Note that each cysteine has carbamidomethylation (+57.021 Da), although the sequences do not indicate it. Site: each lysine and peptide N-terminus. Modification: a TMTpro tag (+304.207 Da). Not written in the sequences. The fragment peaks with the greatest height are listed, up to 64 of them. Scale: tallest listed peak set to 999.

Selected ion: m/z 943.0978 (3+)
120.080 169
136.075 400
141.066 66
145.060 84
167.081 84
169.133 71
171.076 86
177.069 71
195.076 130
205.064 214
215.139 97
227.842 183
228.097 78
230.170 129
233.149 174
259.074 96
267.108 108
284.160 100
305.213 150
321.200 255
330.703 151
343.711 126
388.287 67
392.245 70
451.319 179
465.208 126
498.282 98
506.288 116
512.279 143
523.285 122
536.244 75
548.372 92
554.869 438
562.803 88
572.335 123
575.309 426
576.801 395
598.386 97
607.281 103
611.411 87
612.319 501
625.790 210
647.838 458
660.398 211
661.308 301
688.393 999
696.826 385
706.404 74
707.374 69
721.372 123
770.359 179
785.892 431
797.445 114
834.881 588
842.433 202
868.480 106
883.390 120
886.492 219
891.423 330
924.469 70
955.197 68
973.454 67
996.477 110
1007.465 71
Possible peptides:
1) SNS[+79.9663]IPTHEAAFELYSGSQM[+15.9949]GSTL | moderate
2) SNSIPT[+79.9663]HEAAFELYSGSQM[+15.9949]GSTL | very low
Protein match: Neuron navigator 1 (NAV1, Q8NEY1); Position in protein: 1012-1034; Measured neutral mass: 2826.272 Da
Peak labels under the best match:
120.080	immonium F
136.075	immonium Y
145.060	internal SG
177.069	internal M[+15.9949]G-CO
205.064	internal M[+15.9949]G
215.139	y2-H2O
233.149	y2
267.108	internal HE
305.213	cleaved tag
392.245	b1
465.208	internal PTHE
506.288	b2
512.279	b7-H3PO4^2
536.244	internal PTHEA
575.309	b3-H3PO4
576.801	b8-H3PO4^2
607.281	internal PTHEAA
612.319	b9-H3PO4^2
625.790	b8^2
647.838	b10-H3PO4^2
661.308	b9^2
688.393	b4-H3PO4
696.826	b10^2
721.372	b11-H3PO4^2
770.359	b11^2
785.892	b12-H3PO4^2
834.881	b12^2
842.433	b13-H3PO4^2
886.492	b6-H3PO4
891.423	b13^2
1007.465	b15-H2O^2

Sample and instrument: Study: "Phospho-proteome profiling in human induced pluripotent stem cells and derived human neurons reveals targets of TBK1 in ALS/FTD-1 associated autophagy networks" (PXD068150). Origin (species): Homo sapiens. The digest was prepared with trypsin. The data were collected using HCD fragmentation.